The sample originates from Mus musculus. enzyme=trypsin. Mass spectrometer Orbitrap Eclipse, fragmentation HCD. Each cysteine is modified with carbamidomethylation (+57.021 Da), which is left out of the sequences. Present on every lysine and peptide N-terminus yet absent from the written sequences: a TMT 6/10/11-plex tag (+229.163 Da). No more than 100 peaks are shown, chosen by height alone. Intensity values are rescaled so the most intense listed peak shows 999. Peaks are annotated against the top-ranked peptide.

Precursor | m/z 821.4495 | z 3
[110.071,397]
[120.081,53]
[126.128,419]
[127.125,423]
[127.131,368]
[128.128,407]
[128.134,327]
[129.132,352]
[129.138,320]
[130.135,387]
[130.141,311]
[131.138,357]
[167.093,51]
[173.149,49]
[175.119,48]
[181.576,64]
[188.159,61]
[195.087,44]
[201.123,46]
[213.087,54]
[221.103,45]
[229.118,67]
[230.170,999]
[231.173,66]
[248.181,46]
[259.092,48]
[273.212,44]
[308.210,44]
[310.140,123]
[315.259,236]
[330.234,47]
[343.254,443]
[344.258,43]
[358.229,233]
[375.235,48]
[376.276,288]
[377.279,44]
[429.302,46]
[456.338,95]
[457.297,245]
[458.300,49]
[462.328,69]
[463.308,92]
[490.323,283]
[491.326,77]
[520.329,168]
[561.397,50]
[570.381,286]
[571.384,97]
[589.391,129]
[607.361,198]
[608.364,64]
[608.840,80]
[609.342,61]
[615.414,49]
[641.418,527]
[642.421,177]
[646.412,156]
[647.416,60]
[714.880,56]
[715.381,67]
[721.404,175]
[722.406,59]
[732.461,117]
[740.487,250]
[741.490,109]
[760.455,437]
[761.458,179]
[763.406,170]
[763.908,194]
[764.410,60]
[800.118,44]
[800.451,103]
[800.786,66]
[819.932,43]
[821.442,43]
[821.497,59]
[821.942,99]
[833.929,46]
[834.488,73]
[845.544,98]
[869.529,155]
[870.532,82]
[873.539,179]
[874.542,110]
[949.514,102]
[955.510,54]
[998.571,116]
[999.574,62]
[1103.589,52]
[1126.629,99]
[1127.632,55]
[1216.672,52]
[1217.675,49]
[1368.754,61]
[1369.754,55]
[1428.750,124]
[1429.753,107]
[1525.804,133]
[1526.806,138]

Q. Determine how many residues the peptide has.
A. The peptide has 17 residues.

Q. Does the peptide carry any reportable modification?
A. Yes, specifically oxidation on M15.

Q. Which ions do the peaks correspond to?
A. y1 +K 376.276, b1 +L 343.254, b2 +F 490.323, b3 +V 589.391, b4 +G 646.412, b5 +N 760.455, b6 +L 873.539, y3-CH4SO 615.414, y7-CH4SO 1103.589, y8-CH4SO 1216.672, y10-CH4SO 1428.750, y11-CH4SO 1525.804, a1 315.259, a2 462.328, a3 561.397, a5 732.461, a6 845.544, p-CH4SO+++ 800.118, PPD internal 310.140, F immonium 120.081, tag ion 230.170, reporter ion 126.128, reporter ion 127.125, reporter ion 127.131, reporter ion 128.128, reporter ion 128.134, reporter ion 129.132, reporter ion 129.138, reporter ion 130.135, reporter ion 130.141, reporter ion 131.138, tag ion isotope 231.173, b1 isotope 344.258, y1 isotope 377.279, b2 isotope 491.326, b4 isotope 647.416, b5 isotope 761.458, p-CH4SO+++ isotope 800.451, p-CH4SO+++ 2nd isotope 800.786, b6 isotope 874.542, y8-CH4SO isotope 1217.675, y10-CH4SO isotope 1429.753, y11-CH4SO isotope 1526.806

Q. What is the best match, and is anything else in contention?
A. LFVGNLPPDITEEEM[Oxidation]RK - 0.99

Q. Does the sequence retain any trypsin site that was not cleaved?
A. Cleavage was missed after R16, for a total of 1.

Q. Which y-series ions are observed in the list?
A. y1.